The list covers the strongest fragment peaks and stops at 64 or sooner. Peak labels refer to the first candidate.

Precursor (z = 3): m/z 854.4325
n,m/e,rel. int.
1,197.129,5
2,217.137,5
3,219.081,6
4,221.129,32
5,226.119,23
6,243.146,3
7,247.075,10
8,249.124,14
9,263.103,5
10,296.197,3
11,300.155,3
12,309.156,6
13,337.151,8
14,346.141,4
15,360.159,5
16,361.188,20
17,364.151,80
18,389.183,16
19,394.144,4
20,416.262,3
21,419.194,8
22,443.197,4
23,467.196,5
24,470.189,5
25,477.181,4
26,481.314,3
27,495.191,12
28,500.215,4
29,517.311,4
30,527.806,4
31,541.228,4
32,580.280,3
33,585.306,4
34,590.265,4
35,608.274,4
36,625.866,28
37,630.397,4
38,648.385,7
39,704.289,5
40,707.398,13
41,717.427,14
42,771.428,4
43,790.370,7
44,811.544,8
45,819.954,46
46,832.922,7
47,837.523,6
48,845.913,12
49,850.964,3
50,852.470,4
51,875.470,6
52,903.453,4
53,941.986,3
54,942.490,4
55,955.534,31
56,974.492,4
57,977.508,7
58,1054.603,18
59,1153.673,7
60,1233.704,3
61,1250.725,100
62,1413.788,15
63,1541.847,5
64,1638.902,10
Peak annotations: 416.262 = y4 | 517.311 = y5 +T | 630.397 = y6 +L | 717.427 = y7 +S | 955.534 = y9 +TH | 1054.603 = y10 +V | 527.806 = y10(2+) | 1153.673 = y11 +V | 1250.725 = y12 +P | 625.866 = y12(2+) | 1413.788 = y13 +Y | 707.398 = y13(2+) | 1541.847 = y15 +GA | 771.428 = y15(2+) | 1638.902 = y16 +P | 819.954 = y16(2+) | 941.986 = y18(2+) +DE | 977.508 = y19(2+) +A | 249.124 = b2 +TF | 364.151 = b3 +D | 495.191 = b4 +M | 608.274 = b5 +I | 1233.704 = y12-NH3 | 875.470 = y17-H2O(2+) | 346.141 = b3-H2O | 477.181 = b4-H2O | 590.265 = b5-H2O | 221.129 = a2 | 467.196 = a4 | 580.280 = a5 | 197.129 = int PV | 219.081 = int DM-CO | 226.119 = int PGA | 247.075 = int DM | 263.103 = int FD | 296.197 = int PVV | 300.155 = int IAD | 360.159 = int DMI | 389.183 = int PGAY | 394.144 = int FDM | 585.306 = int PGAYPV | 942.490 = y18(2+) iso1
Interpretation: TFDMIADEPGAYPVVTHSLTGALR, 99%
Mods: none
Chemical formula: C114H177N29O36S
Share of listed intensity explained: 81%
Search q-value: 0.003
Protein match: Copper-containing nitrite reductase (nirK, A0A0S4KZR4)
Location: 267-290
Specificity: one end was not made by the enzyme
Residues whose order the peaks leave open: T1-F2, D7-E8, G10-A11, T16-H17, G21-R24

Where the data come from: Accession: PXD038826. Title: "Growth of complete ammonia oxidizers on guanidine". Sample from Candidatus Nitrospira inopinata. Digestion: trypsin. Peptides were fragmented with HCD and the spectra were recorded on Q Exactive HF.